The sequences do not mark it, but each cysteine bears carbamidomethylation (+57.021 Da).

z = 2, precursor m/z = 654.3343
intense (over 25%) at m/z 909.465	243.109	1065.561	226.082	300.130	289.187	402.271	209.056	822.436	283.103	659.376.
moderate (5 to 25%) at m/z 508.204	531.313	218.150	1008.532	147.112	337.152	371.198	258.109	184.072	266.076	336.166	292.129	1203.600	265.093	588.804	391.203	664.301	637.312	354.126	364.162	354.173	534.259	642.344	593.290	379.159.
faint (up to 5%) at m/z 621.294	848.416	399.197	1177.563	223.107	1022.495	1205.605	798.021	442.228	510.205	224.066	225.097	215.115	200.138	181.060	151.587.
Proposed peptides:
#1 NQGVSYQEIAAK (prob. 99%)
Modifications: none | Formula: C56H90N16O20 | Calculated monoisotopic mass: 1306.6517 Da | Error: +1.8 ppm | Explained intensity: 79% | Bonds covered: 10 of 11 | Protein match: Imidazolonepropionase (hutI, Q6MJP9) | Taxon: Bdellovibrio bacteriovorus | Observed mass: 1306.654 Da
What each peak is:
909.465,y8
243.109,b2
1065.561,y10
226.082,b2-NH3
300.130,b3
289.187,y3
402.271,y4
822.436,y7
283.103,b3-NH3
659.376,y6
508.204,internal SYQE
531.313,y5
218.150,y2
1008.532,y9
147.112,y1
258.109,internal QE
292.129,internal YQ
588.804,y11-NH3^2
534.259,internal YQEI
642.344,y6-NH3
379.159,internal SYQ
399.197,b4
442.228,internal QEIA
225.097,b2-H2O
215.115,a2
200.138,y2-H2O

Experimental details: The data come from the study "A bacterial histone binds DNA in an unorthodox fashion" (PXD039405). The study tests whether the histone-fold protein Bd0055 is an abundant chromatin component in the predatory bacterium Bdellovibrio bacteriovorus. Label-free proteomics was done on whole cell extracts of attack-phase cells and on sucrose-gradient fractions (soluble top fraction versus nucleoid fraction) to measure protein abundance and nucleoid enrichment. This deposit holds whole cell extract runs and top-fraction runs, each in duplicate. Recorded for this sample: organism: Bdellovibrio bacteriovorus; material: cells; extract: whole cell extract; method: Q Exactive, HCD, 120 min gradient. Proteins were subjected to digestion with trypsin. Fragment ions were generated by HCD.